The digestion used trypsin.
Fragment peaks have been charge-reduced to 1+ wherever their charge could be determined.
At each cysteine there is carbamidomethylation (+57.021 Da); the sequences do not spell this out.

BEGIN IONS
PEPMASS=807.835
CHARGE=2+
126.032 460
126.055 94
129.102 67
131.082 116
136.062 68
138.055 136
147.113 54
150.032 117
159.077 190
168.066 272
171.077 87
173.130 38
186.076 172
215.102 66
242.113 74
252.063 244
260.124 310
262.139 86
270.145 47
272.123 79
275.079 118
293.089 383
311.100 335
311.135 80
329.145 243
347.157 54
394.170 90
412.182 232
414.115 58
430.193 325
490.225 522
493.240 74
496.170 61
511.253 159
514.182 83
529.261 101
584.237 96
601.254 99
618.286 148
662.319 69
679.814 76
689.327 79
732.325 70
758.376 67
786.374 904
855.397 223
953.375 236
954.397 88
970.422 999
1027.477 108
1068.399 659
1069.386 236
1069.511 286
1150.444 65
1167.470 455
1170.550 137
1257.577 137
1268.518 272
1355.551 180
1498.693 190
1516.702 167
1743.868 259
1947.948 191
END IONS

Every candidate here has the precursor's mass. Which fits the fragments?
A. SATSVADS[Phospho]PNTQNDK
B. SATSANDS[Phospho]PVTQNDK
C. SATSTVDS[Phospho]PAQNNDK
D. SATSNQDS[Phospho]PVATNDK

Option C. b and y ions matched: 7 for A, 7 for B, 15 for C and 7 for D.

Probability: 99%
Annotation:
147.11	y1
262.14	y2
490.23	y4
618.29	y5
689.33	y6
786.37	y7
953.38	y8
1068.40	y9
1167.47	y10
584.24	y10^2
1268.52	y11
1355.55	y12
159.08	b2
260.12	b3
347.16	b4
129.10	y1-18
601.25	y5-17
855.40	y8-98
970.42	y9-98
1150.44	y10-17
1170.55	y11-98
1257.58	y12-98
679.81	y13-98^2
242.11	b3-18
329.15	b4-18
430.19	b5-18
529.26	b6-18
1027.48	b11-98
131.08	a2
215.10	int(VD)